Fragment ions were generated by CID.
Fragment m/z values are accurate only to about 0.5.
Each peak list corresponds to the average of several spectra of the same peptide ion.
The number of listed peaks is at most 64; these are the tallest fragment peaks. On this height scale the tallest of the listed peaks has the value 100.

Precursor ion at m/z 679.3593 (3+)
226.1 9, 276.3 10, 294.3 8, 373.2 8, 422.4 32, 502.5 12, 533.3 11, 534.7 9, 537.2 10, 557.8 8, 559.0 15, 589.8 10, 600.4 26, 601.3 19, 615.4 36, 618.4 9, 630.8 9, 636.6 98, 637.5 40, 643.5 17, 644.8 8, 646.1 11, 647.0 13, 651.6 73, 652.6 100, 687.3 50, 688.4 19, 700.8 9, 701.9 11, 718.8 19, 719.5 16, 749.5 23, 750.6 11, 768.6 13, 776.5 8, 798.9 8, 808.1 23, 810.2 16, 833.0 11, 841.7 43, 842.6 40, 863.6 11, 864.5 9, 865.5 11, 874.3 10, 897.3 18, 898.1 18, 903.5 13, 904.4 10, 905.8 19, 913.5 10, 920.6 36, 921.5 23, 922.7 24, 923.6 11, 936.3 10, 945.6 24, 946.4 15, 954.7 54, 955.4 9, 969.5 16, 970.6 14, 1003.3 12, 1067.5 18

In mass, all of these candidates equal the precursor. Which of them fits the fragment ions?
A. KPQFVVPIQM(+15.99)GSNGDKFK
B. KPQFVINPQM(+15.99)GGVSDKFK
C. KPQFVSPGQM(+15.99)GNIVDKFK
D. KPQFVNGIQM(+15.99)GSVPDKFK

C, namely KPQFVSPGQM(+15.99)GNIVDKFK. The b and y ions that match come to 13 for A, 13 for B, 23 for C and 15 for D.

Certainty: 99%
Assignments: 226.1: b2, 276.3: y2-18, 294.3: y2, 422.4: y3, 534.7: y9^2, 537.2: y4, 559.0: b10^2, 600.4: b5, 636.6: y5, 637.5: y5 13C, 644.8: b12^2, 687.3: b6, 688.4: b6 13C, 700.8: b13^2, 718.8: y13^2, 749.5: y6, 768.6: y14^2, 798.9: b15-18^2, 808.1: b15^2, 841.7: b8 or y15^2, 863.6: y7, 920.6: y8, 921.5: y8 13C, 945.6: b17^2 or y17-18^2, 954.7: y17^2, 969.5: b9, 1067.5: y9